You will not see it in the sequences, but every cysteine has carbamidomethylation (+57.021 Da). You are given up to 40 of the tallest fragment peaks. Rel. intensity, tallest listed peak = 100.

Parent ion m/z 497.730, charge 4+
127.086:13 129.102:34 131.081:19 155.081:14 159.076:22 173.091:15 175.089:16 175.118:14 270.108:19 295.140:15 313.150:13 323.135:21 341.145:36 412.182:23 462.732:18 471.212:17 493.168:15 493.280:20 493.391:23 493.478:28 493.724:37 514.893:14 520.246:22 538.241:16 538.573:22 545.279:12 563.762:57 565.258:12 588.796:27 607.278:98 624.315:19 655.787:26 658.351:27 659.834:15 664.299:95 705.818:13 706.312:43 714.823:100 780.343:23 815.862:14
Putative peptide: KMDEDRPQETAGQHSMK - 60%; else something unlisted - 40%
Neutral mass: 1986.891 Da
Peak assignments:
y11^2	607.278
y14^3	538.573
b9^2	565.258
y1-H2O	129.102
prec-NH3^4	493.478
prec-NH3^4+i	493.724

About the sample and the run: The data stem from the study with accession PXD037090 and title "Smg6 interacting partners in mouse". This one is from Mus musculus. Sample conditions: material: chromatoid body from testis; genotype: Smg6 germ-cell conditional knockout (Ngn3-Cre); extract: DDX4 immunoprecipitation (chromatoid body isolation). Cleaved with trypsin. Instrument used: LTQ Orbitrap Elite. Fragmentation used: HCD.